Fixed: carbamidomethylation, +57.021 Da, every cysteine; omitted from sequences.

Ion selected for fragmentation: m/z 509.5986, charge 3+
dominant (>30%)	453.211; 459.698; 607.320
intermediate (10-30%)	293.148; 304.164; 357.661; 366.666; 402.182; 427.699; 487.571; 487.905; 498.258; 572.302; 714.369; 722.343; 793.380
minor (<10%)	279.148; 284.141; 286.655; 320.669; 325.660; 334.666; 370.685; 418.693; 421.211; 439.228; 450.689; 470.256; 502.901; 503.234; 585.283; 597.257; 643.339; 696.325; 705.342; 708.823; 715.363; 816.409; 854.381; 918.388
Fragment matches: y(5) at 572.302 | y(5) 2+ at 286.655 | y(6) +A at 643.339 | y(7) +A at 714.369 | b(6)-H2O at 597.257 | b(7)-H2O at 696.325
Proposed peptide: EGGEKNVVAAPAEQK
Match probability: 60%
Other possibilities: none found

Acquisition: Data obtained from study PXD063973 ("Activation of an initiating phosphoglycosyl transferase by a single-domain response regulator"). The sample originates from Myxococcus xanthus DK 1622. The sample: strain: DK1622 background; material: cells. Protease: trypsin. Spectra from Orbitrap Exploris 480, fragmentation method HCD.